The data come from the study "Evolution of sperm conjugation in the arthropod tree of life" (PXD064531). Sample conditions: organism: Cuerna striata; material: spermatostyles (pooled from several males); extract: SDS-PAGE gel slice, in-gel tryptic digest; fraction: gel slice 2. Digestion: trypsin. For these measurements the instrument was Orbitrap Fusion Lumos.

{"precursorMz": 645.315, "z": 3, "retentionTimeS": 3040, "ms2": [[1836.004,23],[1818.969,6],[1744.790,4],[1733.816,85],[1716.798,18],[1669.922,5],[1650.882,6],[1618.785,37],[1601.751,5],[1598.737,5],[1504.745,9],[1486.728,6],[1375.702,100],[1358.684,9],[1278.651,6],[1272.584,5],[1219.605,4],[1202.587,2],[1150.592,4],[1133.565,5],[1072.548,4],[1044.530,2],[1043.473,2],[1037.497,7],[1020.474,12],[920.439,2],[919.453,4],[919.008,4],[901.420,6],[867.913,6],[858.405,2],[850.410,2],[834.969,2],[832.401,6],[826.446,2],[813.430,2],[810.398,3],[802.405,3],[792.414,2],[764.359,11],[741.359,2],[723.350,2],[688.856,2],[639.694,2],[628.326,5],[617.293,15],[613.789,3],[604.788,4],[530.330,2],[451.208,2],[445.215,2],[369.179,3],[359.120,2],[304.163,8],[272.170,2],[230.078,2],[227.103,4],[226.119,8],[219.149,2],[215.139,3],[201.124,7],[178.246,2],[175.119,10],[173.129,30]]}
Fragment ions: 1375.70 [y11+] | 1733.82 [y14+] | 1618.79 [y13+] | 173.13 [a2+] | 1716.80 [y14-NH3+] | 1020.47 [y8-NH3+] | 175.12 [y1+] | 1358.68 [y11-NH3+] | 1504.75 [y12+] | 304.16 [y2+] | 226.12 [internal PQ] | 201.12 [b2+] | 1037.50 [y8+] | 832.40 [y6-NH3+] | 1278.65 [y10+] | 1486.73 [y12-H2O+] | 1133.57 [y9-NH3+] | 1601.75 [y13-NH3+] | 1150.59 [y9+] | 227.10 [internal EP] | 215.14 [internal IT] | 230.08 [internal DN] | 858.41 [y14-H2O++] | 359.12 [internal DNE]
Call: TVDNEPQITSPYREER (secure)
Chemical formula: C81H128N24O31 | Intensity explained: 69% | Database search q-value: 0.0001 | Measured neutral mass: 1932.923 Da | Order taken from the database: T1-V2, T9-E14